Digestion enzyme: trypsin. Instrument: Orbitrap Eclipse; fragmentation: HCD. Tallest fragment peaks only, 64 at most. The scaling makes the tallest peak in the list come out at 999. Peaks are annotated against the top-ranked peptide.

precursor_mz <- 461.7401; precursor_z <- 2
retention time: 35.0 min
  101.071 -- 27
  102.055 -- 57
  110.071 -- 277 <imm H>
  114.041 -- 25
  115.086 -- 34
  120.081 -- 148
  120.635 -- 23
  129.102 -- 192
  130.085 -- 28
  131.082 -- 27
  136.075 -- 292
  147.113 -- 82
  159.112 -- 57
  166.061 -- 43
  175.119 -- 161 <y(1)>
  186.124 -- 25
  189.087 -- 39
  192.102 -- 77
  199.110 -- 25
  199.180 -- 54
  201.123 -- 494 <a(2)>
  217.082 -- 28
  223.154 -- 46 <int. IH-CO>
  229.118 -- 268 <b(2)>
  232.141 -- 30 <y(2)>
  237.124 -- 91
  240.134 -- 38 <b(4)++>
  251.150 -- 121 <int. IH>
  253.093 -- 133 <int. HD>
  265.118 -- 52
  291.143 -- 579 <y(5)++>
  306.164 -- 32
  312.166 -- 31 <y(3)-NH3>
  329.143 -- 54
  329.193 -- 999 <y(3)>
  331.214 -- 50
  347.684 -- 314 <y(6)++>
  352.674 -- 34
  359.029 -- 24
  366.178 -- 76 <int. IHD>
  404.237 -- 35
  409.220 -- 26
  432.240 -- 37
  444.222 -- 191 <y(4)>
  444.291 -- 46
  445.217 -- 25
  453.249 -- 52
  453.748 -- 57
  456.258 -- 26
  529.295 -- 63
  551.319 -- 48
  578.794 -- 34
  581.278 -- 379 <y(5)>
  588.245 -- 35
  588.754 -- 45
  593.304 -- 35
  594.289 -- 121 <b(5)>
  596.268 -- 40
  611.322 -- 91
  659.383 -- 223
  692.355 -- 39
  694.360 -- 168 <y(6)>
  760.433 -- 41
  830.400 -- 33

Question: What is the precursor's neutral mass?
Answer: It is 921.466 Da, since (m/z − 1.00728) × 2 gives that value.

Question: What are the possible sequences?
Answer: DIIHDPGR
Confidence: 99%

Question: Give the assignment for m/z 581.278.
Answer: m/z: 581.278 | Ion: y(5) | Description: the last 5 residues (HDPGR), charge 1+

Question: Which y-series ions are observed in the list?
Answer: y1, y2, y3, y4, y5 and y6.

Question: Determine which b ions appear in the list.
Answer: b2, b4 and b5.

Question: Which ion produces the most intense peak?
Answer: m/z 329.193 is assigned as y(3), that is, the last 3 residues (PGR), charge 1+.